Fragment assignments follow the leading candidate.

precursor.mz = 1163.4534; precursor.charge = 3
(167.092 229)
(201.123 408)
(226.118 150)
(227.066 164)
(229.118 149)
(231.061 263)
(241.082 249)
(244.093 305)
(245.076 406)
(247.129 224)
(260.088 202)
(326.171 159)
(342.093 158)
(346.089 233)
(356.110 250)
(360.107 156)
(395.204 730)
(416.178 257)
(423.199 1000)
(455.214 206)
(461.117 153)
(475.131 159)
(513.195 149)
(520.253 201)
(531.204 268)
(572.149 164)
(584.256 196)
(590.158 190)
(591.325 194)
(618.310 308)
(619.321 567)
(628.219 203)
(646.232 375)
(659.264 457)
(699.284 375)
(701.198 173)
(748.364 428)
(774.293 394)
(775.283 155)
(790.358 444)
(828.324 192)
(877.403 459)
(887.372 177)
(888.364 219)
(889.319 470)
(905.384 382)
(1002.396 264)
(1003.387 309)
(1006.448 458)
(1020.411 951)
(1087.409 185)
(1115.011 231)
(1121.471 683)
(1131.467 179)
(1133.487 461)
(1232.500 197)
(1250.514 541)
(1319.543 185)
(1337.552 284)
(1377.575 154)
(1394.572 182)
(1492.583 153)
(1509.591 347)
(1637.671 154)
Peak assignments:
m/z 247.129: y2 +DI
m/z 618.310: y5 +KDQ
m/z 790.358: y7 +GD
m/z 905.384: y8 +D
m/z 1020.411: y9 +D
m/z 1133.487: y10 +I
m/z 1377.575: y12 +DE
m/z 1492.583: y13 +D
m/z 1087.409: y29+++
m/z 229.118: b2 +DL
m/z 423.199: b4 +GH
m/z 520.253: b5 +P
m/z 619.321: b6 +V
m/z 748.364: b7 +E
m/z 877.403: b8 +E
m/z 1006.448: b9 +E
m/z 1121.471: b10 +D
m/z 1250.514: b11 +E
m/z 1337.552: b12 +S
m/z 1394.572: b13 +G
m/z 1509.591: b14 +D
m/z 1637.671: b15 +Q
m/z 887.372: y8-H2O
m/z 888.364: y8-NH3
m/z 1002.396: y9-H2O
m/z 1003.387: y9-NH3
m/z 1232.500: b11-H2O
m/z 1319.543: b12-H2O
m/z 201.123: a2
m/z 395.204: a4
m/z 591.325: a6
m/z 227.066: internal-ED-H2O
m/z 231.061: internal-DD
m/z 244.093: internal-DQ
m/z 245.076: internal-ED
m/z 260.088: internal-SGD
m/z 326.171: internal-PVE
m/z 342.093: internal-EDD-H2O
m/z 346.089: internal-DDD
m/z 360.107: internal-EDD
m/z 416.178: internal-DGDK
m/z 455.214: internal-PVEE
m/z 461.117: internal-DDDD
m/z 475.131: internal-EDDD
m/z 584.256: internal-PVEEE
m/z 699.284: internal-PVEEED
Candidate: DLGHPVEEEDESGDQEDDDDEIDDGDKDQDI
Probability: 0.99
Not ruled out: none in contention
Modifications: none; Theoretical neutral mass: 3487.3303 Da; Mass error: +2.3 ppm; Explained intensity: 77%; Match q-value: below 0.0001; From protein: General vesicular transport factor p115 (Uso1, Q9Z1Z0); Order not fixed by the main ion series: D1-L2, G3-H4, E16-D18, D20-E21, G25-D26, K27-Q29, D30-I31

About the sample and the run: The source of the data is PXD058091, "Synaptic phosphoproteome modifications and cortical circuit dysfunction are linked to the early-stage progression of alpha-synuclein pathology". organism=Mus musculus. The sample: strain: C57; material: sensorimotor cortex homogenate; treatment: alpha-synuclein preformed fibrils; time: 3 months post-injection; extract: phosphopeptide enrichment (PolyMAC). Proteins were proteolysed with trypsin. How were the spectra acquired? On Orbitrap Fusion Lumos, using HCD.